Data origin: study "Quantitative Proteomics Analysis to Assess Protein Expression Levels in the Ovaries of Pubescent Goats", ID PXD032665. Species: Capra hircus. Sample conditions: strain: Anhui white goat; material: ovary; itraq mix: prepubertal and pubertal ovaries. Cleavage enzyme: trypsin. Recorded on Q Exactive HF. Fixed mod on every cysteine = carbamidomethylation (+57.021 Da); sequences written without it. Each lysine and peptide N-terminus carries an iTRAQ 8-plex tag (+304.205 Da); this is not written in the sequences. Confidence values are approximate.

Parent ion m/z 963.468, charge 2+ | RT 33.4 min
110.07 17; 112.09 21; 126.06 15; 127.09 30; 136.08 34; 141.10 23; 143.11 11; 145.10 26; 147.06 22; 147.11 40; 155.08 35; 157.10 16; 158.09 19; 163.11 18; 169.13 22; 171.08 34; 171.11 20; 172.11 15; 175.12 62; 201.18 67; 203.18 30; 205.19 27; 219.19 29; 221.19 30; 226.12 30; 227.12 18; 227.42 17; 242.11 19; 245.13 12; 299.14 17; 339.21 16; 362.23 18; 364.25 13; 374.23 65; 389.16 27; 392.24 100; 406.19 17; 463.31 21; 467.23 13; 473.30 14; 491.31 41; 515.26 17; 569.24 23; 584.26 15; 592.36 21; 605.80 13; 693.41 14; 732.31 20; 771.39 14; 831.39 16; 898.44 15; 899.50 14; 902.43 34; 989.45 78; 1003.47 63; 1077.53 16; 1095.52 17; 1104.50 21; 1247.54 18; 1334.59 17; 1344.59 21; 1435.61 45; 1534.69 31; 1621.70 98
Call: SLTSEDSAVYYCAR
Probability: 95%
Elemental formula: C75[13C]7H128N21[15N]O29S
Theoretical neutral mass: 1924.9143 Da
Intensity explained: 30%
Bond coverage: 9 of 13
Assignments:
112.09 → immonium R-NH3
136.08 → immonium Y
158.09 → y_1-NH3
175.12 → y_1
364.25 → a_1
389.16 → y_3-NH3
392.24 → b_1
406.19 → y_3
569.24 → y_4
693.41 → b_4
732.31 → y_5
831.39 → y_6
902.43 → y_7
989.45 → y_8
1077.53 → b_8-H2O
1534.69 → y_13